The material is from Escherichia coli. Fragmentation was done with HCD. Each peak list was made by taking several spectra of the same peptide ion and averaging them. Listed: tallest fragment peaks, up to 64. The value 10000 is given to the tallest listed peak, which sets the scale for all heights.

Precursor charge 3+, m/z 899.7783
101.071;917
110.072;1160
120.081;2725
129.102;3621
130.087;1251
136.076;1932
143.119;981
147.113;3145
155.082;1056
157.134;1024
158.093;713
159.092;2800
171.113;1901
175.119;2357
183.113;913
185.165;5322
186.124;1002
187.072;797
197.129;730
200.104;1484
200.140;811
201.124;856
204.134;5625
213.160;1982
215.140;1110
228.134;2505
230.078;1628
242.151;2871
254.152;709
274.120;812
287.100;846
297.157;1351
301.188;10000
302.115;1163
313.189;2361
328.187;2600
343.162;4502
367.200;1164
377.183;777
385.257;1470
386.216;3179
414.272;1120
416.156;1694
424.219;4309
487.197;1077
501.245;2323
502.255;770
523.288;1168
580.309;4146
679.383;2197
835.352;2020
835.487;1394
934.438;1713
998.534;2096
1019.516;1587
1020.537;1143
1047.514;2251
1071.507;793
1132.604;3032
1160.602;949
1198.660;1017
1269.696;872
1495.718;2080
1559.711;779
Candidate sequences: {"IVDAQGNDVLIPGTDM[+15.9949]PAQYFLPGK plus a sodium ion in place of a proton (+21.982 Da), site not determined": "good"}
Protein match: DNA-directed RNA polymerase subunit beta' (rpoC, P0A8T7)
Fragment annotation:
| m/z | ion |
|---|---|
| 147.113 | y1+ |
| 204.134 | y2+ |
| 301.188 | y3+ |
| 414.272 | y4+ |
| 213.160 | b2+ |
| 328.187 | b3+ |
| 835.352 | b8+ |
| 1047.514 | b10+ |
| 1160.602 | b11+ |
| 129.102 | y1-H2O+ |
| 130.087 | y1-NH3+ |
| 186.124 | y2-H2O+ |
| 185.165 | a2+ |
| 1019.516 | a10+ |
| 1132.604 | a11+ |
| 297.157 | internal PAQ |
| 424.219 | internal YFL |
| 101.071 | Q immonium |
| 120.081 | F immonium |
| 136.076 | Y immonium |
| 1020.537 | a10+ iso1 |